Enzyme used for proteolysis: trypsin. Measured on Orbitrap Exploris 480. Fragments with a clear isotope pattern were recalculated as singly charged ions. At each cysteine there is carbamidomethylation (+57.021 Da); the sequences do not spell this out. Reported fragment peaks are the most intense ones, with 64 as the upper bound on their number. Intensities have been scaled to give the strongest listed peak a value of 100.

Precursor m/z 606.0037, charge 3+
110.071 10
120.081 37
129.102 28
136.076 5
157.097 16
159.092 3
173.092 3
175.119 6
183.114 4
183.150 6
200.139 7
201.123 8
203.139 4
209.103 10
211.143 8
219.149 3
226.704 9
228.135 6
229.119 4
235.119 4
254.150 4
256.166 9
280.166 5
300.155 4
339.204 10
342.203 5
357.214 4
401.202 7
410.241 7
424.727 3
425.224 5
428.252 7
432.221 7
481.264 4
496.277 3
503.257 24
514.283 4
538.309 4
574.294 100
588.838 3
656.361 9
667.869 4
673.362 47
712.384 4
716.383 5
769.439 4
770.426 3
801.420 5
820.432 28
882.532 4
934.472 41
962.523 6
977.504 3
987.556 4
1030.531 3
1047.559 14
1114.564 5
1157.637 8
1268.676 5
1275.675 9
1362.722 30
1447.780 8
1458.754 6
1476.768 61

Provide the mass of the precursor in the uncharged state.
Taking the proton mass 1.00728 off the m/z and then multiplying by 3 gives 1814.989 Da.

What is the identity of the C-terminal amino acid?
Arginine, written R.

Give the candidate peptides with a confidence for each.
{"GVVTAIDLLNFVAAQER": "99%"}

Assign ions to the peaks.
120.081 imm F, 129.102 a2, 157.097 b2, 173.092 internal TA, 175.119 y1, 183.114 internal VT-H2O, 200.139 internal LN-CO, 201.123 internal VT, 228.135 internal LN, 229.119 internal ID, 256.166 b3, 300.155 internal AID, 339.204 b4-H2O, 342.203 internal IDL, 357.214 b4, 401.202 internal TAID, 410.241 b5-H2O, 428.252 b5, 432.221 y3, 503.257 y4, 574.294 y5, 656.361 b7, 673.362 y6, 769.439 b8, 820.432 y7, 882.532 b9, 934.472 y8, 1030.531 y9-NH3, 1047.559 y9, 1275.675 y11

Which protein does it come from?
Cystathionine beta-synthase (CBS, P35520), residues 532 to 548.

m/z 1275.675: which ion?
Ion: y11. m/z: 1275.675. Corresponds to the last 11 residues (DLLNFVAAQER), charge 1+.